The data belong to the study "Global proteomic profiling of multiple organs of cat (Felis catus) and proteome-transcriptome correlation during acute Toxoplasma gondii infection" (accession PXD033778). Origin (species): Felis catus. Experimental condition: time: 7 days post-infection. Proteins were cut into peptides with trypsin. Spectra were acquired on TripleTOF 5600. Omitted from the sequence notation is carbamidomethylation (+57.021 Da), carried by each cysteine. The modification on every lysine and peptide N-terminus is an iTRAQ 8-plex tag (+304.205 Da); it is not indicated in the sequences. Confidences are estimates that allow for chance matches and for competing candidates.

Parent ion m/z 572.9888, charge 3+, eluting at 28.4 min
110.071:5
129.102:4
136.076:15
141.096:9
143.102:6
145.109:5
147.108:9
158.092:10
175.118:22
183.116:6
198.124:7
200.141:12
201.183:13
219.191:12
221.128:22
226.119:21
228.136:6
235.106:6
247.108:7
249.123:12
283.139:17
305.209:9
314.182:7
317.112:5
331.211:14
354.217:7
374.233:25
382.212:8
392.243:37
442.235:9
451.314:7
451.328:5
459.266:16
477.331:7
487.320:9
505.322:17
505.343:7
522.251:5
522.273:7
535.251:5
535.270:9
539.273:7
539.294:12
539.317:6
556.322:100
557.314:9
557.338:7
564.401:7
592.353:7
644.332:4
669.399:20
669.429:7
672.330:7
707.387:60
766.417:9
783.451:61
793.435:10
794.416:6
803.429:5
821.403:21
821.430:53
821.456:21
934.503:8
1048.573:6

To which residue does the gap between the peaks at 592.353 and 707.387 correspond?
It works out to 115.034, which fits aspartate (D) (residue mass 115.027).

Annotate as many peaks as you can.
{"175.118": "y1 +R", "331.211": "y3 +GV", "459.266": "y4 +Q", "556.322": "y5 +P", "669.399": "y6 +L", "783.451": "y7 +N", "392.243": "b1 +S", "505.322": "b2 +L", "592.353": "b3 +S", "707.387": "b4 +D", "821.430": "b5 +N", "934.503": "b6 +I", "1048.573": "b7 +N", "158.092": "y1-NH3", "314.182": "y3-NH3", "442.235": "y4-NH3", "539.294": "y5-NH3", "766.417": "y7-NH3", "487.320": "b2-H2O", "803.429": "b5-H2O", "477.331": "a2", "793.435": "a5", "198.124": "int(PQ-CO)", "226.119": "int(PQ)", "283.139": "int(PQG)"}

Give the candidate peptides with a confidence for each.
SLSDNINLPQGVR
Estimated confidence: confident

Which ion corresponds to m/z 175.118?
The annotation at m/z 175.118 is y1, which stands for the last residue (R), charge 1+.